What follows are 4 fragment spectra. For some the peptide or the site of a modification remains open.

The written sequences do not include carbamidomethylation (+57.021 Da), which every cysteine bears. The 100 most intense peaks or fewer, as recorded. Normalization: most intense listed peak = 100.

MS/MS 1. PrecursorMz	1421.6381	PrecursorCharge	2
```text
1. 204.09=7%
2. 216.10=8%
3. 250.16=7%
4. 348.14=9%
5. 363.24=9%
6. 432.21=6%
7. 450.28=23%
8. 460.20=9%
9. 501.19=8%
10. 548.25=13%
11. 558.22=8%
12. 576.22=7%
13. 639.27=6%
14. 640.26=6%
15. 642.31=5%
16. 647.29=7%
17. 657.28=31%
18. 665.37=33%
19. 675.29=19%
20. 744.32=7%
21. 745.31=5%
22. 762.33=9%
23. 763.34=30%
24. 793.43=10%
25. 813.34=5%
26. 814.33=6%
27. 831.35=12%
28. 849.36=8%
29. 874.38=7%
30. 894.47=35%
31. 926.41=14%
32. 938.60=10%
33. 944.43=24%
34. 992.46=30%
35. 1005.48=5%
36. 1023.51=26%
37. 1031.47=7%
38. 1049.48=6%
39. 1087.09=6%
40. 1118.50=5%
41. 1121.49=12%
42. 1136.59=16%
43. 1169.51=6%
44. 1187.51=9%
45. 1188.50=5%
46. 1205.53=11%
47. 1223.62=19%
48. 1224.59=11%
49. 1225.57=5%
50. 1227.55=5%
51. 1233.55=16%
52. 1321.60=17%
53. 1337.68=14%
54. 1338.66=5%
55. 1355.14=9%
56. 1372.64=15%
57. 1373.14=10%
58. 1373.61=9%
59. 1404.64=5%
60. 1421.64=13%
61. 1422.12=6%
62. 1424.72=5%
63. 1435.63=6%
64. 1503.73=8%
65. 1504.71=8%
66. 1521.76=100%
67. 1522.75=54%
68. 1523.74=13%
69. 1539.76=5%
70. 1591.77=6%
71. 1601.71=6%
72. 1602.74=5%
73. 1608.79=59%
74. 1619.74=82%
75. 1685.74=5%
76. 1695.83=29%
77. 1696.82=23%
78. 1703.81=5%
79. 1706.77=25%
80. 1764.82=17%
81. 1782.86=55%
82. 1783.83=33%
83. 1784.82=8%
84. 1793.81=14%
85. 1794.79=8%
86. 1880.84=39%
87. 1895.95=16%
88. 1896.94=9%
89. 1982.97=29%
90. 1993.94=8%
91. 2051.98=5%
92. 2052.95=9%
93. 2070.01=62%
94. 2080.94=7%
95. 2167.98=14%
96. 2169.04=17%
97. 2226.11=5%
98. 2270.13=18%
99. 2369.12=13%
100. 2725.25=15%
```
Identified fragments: 348.14 [y2 +S[+79.9663]R[+6.0201]] | 548.25 [y4 +SL] | 763.34 [y6 +SQ] | 992.46 [y8 +TQ] | 1121.49 [y9 +E] | 1321.60 [y11 +SL] | 1435.63 [y12 +N] | 1619.74 [y14 +PS] | 1706.77 [y15 +S] | 1793.81 [y16 +S] | 1880.84 [y17 +S] | 1993.94 [y18 +L] | 2080.94 [y19 +S] | 2167.98 [y20 +S] | 216.10 [b2 +SQ] | 576.22 [b6] | 675.29 [b7 +V] | 762.33 [b8 +S] | 849.36 [b9 +S] | 1049.48 [b11 +LS] | 250.16 [y2-H3PO4] | 363.24 [y3-H3PO4] | 450.28 [y4-H3PO4] | 665.37 [y6-H3PO4] | 793.43 [y7-H3PO4] | 874.38 [y7-NH3] | 894.47 [y8-H3PO4] | 1023.51 [y9-H3PO4] | 1136.59 [y10-H3PO4] | 1223.62 [y11-H3PO4] | 1337.68 [y12-H3PO4] | 1424.72 [y13-H3PO4] | 1521.76 [y14-H3PO4] | 1601.71 [y14-H2O] | 1608.79 [y15-H3PO4] | 1695.83 [y16-H3PO4] | 1782.86 [y17-H3PO4] | 1895.95 [y18-H3PO4] | 1982.97 [y19-H3PO4] | 2070.01 [y20-H3PO4] | 2226.11 [y22-H3PO4] | 501.19 [b5-H2O] | 558.22 [b6-H2O] | 657.28 [b7-H2O] | 744.32 [b8-H2O] | 745.31 [b8-NH3] | 831.35 [b9-H2O] | 944.43 [b10-H2O] | 1031.47 [b11-H2O] | 1118.50 [b12-H2O] | 1205.53 [b13-H2O] | 1372.64 [precursor-H3PO4^2] | 1421.64 [precursor^2] | 1373.14 [precursor-H3PO4^2 13C]
Best hit: SQSSEGVSSLSSSPSNSLETQSQSLS[+79.9663]R[+6.0201]
How sure: very high, 99%
Chemical formula: C102[13C]6H183N34O53P
Precursor mass error: +0.3 ppm
Matched intensity: 70%
Protein's organism: Homo sapiens

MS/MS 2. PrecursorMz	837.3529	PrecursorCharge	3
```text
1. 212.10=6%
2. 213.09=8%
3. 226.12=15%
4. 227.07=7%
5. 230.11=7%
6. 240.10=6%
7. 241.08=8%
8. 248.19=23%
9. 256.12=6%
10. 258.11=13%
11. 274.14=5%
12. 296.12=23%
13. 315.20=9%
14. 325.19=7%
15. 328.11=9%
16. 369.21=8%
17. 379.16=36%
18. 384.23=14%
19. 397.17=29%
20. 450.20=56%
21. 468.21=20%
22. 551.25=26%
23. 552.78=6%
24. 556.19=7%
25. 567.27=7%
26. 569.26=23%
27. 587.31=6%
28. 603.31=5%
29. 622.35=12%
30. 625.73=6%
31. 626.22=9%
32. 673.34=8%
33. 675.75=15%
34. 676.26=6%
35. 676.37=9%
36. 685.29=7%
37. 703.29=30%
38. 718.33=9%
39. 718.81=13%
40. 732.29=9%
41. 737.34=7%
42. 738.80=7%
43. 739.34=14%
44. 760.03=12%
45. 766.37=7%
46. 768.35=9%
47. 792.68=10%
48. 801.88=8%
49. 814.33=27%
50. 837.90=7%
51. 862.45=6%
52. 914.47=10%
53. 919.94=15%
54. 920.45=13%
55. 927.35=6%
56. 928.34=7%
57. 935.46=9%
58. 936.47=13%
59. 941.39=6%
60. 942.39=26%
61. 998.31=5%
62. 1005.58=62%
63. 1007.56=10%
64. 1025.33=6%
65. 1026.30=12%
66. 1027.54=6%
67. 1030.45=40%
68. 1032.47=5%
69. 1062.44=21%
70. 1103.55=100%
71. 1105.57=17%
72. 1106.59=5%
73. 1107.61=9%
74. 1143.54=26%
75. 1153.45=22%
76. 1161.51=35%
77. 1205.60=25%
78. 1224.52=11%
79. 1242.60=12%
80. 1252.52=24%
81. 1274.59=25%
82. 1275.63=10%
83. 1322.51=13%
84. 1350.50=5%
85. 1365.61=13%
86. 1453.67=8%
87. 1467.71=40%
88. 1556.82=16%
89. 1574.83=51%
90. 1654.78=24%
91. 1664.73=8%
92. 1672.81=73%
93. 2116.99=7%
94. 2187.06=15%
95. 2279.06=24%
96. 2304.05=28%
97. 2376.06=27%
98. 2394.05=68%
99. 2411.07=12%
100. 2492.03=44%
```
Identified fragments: 248.19 [y2 +PK[+4.0251]] | 703.29 [y7] | 1030.45 [y10 +AQQ] | 1143.54 [y11 +L] | 1242.60 [y12 +V] | 1467.71 [y14 +PQ] | 919.94 [y17^2 +PHH] | 258.11 [b2 +QE] | 397.17 [y3-H2O] | 685.29 [y7-H2O] | 814.33 [y8-NH3] | 941.39 [y9-H2O] | 942.39 [y9-NH3] | 240.10 [b2-H2O] | 241.08 [b2-NH3] | 328.11 [b3-NH3] | 1025.33 [b8-H2O] | 1026.30 [b8-NH3] | 625.73 [b10-H2O^2] | 626.22 [b10-NH3^2] | 1350.50 [b11-NH3] | 675.75 [b11-NH3^2] | 732.29 [b12-NH3^2] | 1453.67 [b13-H3PO4] | 230.11 [a2] | 325.19 [internal PQV]
Best hit: QESCS[+79.9663]PHHPQVLAQQGSGSS[+79.9663]PK[+4.0251]
How sure: low, 50%
Could also be: QESCS[+79.9663]PHHPQVLAQQGS[+79.9663]GSSPK[+4.0251] - very low, 15%; QESCS[+79.9663]PHHPQVLAQQGSGS[+79.9663]SPK[+4.0251] - very low, 10%; QES[+79.9663]CSPHHPQVLAQQGSGSS[+79.9663]PK[+4.0251] - very low, 5%; another sequence or form - very low, 20%
The doubt is over which residue is modified.
Protein's organism: Homo sapiens

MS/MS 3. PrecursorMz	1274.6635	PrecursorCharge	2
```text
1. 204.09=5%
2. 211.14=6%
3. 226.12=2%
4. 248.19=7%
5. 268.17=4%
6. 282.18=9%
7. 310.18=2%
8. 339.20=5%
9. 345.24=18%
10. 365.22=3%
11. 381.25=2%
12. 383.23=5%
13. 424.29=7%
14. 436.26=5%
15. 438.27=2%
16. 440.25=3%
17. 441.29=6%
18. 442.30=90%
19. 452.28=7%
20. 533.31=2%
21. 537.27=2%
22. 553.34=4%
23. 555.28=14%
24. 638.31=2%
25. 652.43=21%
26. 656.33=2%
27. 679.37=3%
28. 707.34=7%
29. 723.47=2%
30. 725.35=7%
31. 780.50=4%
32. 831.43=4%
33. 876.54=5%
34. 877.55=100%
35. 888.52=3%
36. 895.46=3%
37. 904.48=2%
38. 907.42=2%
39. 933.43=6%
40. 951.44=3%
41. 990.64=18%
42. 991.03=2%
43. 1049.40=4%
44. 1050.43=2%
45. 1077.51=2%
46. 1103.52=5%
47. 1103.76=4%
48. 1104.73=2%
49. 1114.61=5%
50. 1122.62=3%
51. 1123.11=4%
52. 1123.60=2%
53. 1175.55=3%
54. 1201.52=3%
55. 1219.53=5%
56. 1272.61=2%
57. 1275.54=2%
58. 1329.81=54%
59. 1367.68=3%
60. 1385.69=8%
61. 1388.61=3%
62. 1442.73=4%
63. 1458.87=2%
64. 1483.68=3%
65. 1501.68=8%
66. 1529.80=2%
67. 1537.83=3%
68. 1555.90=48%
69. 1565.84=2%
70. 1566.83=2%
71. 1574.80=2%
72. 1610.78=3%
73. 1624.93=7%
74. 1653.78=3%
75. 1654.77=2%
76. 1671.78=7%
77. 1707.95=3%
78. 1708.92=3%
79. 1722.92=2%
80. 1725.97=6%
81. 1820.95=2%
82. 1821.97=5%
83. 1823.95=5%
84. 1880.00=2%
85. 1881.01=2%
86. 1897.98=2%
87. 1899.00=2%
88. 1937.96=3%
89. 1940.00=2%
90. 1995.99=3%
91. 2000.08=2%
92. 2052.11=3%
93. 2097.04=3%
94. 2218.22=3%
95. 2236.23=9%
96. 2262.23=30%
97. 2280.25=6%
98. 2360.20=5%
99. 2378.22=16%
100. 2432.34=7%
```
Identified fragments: 248.19 [y2 +PK[+4.0251]] | 345.24 [y3 +P] | 442.30 [y4 +P] | 652.43 [y6 +PL] | 723.47 [y7 +A] | 780.50 [y8 +G] | 877.55 [y9 +P] | 990.64 [y10 +L] | 1329.81 [y13 +PEL] | 1458.87 [y14 +E] | 1555.90 [y15 +P] | 1722.92 [y16 +S[+79.9663]] | 1823.95 [y17 +T] | 1995.99 [y19 +GD] | 2097.04 [y20 +T] | 2378.22 [y23 +PLA] | 268.17 [b3 +GIP] | 381.25 [b4 +L] | 452.28 [b5 +A] | 553.34 [b6 +T] | 1219.53 [b12] | 1671.78 [b16] | 1624.93 [y16-H3PO4] | 1725.97 [y17-H3PO4] | 2280.25 [y23-H3PO4] | 2360.20 [y23-H2O] | 895.46 [b10-H3PO4] | 1201.52 [b12-H2O] | 1653.78 [b16-H2O] | 424.29 [a5] | 211.14 [internal IP] | 226.12 [internal PGA] | 282.18 [internal PLA] | 339.20 [internal LPGA] | 383.23 [internal PLAT] | 436.26 [internal PGAPL] | 440.25 [internal PLATG] | 533.31 [internal PGAPLP] | 555.28 [internal PLATGD] | 1654.77 [b16-H2O 13C]
Best hit: GIPLATGDTS[+79.9663]PEPELLPGAPLPPPK[+4.0251]
How sure: very high, 98%
Chemical formula: C113H179[2H]4N26O38P
Precursor mass error: -2.0 ppm
Matched intensity: 69%
Protein's organism: Homo sapiens

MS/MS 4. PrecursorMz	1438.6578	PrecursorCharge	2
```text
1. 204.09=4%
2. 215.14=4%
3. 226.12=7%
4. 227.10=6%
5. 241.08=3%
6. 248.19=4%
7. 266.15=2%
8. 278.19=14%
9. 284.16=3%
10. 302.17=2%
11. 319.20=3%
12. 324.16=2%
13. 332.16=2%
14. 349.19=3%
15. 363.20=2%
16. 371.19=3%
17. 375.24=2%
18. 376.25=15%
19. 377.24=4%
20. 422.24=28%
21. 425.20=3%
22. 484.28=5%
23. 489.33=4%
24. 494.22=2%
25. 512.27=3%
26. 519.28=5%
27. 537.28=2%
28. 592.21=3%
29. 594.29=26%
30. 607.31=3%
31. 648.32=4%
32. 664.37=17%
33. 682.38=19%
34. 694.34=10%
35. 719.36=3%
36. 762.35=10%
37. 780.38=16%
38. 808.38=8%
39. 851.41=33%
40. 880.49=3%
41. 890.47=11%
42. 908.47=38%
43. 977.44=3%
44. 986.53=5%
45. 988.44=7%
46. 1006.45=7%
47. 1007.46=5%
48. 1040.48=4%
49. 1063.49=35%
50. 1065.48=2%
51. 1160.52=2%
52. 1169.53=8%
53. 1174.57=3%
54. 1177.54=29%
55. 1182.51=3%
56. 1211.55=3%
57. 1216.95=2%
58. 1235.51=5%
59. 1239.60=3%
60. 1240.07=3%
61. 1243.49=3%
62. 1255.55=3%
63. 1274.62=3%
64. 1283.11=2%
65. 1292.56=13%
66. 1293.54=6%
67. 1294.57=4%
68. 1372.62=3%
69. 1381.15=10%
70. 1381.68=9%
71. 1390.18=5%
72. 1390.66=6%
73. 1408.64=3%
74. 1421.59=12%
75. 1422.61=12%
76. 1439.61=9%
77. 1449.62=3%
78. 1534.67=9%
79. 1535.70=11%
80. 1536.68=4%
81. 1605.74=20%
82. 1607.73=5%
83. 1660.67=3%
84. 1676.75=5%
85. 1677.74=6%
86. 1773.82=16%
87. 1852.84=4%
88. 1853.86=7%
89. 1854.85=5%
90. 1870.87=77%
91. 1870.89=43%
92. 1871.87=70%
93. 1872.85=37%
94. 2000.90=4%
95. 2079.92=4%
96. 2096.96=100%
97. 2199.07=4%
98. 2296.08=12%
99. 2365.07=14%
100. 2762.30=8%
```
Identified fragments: 278.19 [y2 +PR[+6.0201]] | 422.24 [y4 +GS] | 537.28 [y5 +D] | 594.29 [y6 +G] | 780.38 [y7 +W] | 851.41 [y8 +A] | 1063.49 [y10 +PD] | 1177.54 [y11 +N] | 1292.56 [y12 +D] | 1421.59 [y13 +E] | 1534.67 [y14 +L] | 1605.74 [y15 +A] | 1676.75 [y16 +A] | 1773.82 [y17 +P] | 1870.87 [y18 +P] | 215.14 [b2 +IT] | 302.17 [b3 +S] | 1006.45 [b9] | 2096.96 [b20] | 1160.52 [y11-NH3] | 1852.84 [y18-H2O] | 1853.86 [y18-NH3] | 1040.48 [y20-NH3^2] | 284.16 [b3-H2O] | 484.28 [b5-H3PO4] | 682.38 [b7-H3PO4] | 762.35 [b7-H2O] | 908.47 [b9-H3PO4] | 988.44 [b9-H2O] | 2079.92 [b20-NH3] | 227.10 [internal PE] | 266.15 [internal PPA] | 324.16 [internal PEP] | 425.20 [internal PTPE] | 1871.87 [y18 13C]
Best hit: ITSIS[+79.9663]PTPEPPAALEDNPDAWGDGSPR[+6.0201]
How sure: high, 85%
Could also be: ITSISPT[+79.9663]PEPPAALEDNPDAWGDGSPR[+6.0201] - very low, 10%
The doubt is over which residue is modified.
Chemical formula: C115[13C]6H185N32O47P
Precursor mass error: +0.1 ppm
Matched intensity: 61%
Protein's organism: Homo sapiens

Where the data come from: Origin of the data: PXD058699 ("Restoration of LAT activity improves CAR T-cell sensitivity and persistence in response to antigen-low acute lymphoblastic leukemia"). Sample from Homo sapiens. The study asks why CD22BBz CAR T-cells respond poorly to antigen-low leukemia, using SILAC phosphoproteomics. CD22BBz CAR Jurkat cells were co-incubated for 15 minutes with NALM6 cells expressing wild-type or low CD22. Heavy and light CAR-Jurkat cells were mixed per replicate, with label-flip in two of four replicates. Enzymatic digestion was performed using trypsin. Measurements were performed with Q Exactive HF-X as the instrument. Fragment m/z values are singly charged equivalents where a charge could be assigned, and as recorded otherwise.